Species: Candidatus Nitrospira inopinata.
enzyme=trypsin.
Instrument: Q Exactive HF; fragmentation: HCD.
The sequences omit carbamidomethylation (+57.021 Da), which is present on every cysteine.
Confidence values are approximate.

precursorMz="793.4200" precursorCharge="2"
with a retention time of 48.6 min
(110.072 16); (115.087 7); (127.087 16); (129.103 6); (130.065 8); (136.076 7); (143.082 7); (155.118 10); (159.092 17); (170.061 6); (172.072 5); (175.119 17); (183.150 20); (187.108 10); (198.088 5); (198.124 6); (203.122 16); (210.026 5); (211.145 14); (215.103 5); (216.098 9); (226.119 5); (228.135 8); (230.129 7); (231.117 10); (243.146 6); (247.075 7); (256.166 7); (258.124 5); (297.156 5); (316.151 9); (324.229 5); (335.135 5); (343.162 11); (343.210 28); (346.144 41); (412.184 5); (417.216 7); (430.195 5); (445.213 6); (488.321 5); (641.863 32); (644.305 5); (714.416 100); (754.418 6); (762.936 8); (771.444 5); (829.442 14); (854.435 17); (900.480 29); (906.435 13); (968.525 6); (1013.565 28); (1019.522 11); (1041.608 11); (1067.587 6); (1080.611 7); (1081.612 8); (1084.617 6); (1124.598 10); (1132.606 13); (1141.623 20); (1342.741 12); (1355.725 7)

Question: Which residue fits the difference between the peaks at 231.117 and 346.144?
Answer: The gap amounts to 115.027; the matching residue is aspartate (D) at residue mass 115.027.

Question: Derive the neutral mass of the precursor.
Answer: That works out to 1584.825 Da: (m/z − 1.00728) × 2.

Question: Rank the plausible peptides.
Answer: VMDVQLADPETVLR
Confidence: confident

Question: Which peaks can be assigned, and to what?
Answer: y1 at 175.119, a2 at 203.122, b2 at 231.117, DVQ internal at 343.162, b3 at 346.144, a4 at 417.216, b4 at 445.213, y4 at 488.321, y6 at 714.416, y7 at 829.442, y8 at 900.480, y9 at 1013.565, y10-NH3 at 1124.598, y10 at 1141.623, y12 at 1355.725

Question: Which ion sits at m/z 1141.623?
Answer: m/z 1141.623 is assigned as y10, that is, the last 10 residues (QLADPETVLR), charge 1+.